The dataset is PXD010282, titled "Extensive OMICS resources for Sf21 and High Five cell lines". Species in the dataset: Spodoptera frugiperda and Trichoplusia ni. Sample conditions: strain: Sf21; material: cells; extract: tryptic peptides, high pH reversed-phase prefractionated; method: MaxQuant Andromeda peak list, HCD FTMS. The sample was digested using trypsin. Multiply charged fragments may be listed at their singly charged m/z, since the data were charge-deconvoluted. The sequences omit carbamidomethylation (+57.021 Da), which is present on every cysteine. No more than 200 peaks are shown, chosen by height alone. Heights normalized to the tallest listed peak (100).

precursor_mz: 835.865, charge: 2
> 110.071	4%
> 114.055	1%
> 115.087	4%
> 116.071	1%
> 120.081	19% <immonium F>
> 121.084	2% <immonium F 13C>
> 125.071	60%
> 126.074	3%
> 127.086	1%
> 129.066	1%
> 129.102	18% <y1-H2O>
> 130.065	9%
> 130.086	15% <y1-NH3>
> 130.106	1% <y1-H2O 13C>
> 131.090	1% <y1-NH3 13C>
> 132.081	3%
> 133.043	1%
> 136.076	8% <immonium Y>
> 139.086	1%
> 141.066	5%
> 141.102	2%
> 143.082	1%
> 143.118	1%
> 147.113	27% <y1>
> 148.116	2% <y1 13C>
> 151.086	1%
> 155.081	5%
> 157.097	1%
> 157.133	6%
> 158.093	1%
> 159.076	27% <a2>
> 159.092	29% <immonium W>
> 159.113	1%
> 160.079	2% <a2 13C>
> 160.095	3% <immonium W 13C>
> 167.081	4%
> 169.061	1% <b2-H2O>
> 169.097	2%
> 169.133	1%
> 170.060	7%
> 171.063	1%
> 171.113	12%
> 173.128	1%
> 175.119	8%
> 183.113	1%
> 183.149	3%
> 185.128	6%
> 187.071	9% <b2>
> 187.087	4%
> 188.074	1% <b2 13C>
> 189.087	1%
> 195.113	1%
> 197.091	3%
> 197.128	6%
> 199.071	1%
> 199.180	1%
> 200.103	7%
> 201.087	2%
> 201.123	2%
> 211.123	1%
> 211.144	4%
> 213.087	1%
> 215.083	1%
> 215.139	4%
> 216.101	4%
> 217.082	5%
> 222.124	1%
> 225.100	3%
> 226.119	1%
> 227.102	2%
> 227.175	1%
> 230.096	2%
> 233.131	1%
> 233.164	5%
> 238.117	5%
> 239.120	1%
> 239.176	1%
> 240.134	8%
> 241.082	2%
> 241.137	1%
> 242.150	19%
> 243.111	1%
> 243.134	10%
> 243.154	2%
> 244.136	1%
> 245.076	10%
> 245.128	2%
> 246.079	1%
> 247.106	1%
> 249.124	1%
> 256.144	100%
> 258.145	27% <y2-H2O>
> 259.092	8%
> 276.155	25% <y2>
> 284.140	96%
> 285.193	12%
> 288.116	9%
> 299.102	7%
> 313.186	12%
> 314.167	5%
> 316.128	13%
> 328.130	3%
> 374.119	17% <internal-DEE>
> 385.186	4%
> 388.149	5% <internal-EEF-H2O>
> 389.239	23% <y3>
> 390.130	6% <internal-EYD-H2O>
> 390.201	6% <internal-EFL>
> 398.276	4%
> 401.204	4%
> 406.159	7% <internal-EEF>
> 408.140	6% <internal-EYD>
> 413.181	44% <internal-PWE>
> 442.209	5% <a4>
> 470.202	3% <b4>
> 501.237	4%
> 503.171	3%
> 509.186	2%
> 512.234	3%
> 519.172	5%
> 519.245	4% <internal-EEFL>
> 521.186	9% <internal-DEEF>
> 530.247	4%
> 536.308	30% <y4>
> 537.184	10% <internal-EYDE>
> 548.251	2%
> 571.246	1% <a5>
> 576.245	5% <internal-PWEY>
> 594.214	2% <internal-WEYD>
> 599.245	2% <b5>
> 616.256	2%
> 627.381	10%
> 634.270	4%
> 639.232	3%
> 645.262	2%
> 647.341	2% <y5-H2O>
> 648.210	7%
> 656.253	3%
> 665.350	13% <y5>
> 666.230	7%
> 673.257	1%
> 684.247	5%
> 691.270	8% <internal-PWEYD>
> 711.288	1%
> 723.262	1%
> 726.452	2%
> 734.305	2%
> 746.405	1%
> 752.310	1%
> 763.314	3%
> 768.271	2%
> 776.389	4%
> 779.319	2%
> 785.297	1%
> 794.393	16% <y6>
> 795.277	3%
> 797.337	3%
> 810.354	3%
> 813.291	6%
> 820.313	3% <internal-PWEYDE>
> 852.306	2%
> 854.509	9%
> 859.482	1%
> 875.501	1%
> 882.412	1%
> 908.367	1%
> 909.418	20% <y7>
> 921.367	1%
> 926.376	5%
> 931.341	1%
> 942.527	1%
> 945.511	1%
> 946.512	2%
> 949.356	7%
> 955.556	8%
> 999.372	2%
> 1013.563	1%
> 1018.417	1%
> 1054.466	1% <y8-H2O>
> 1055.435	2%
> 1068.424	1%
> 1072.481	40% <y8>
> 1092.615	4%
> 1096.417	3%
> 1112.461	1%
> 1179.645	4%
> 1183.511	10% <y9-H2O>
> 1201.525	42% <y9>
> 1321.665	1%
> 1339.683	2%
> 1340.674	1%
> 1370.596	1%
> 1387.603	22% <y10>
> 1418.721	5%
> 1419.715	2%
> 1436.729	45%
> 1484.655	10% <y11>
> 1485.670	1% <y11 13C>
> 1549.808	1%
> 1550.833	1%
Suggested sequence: DAPWEYDEEFLEK, 99%
Mods: none
Monoisotopic mass: 1669.7148 Da
Backbone bonds with an ion: 11 of 12
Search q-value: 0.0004
Residues whose order the peaks leave open: D1-A2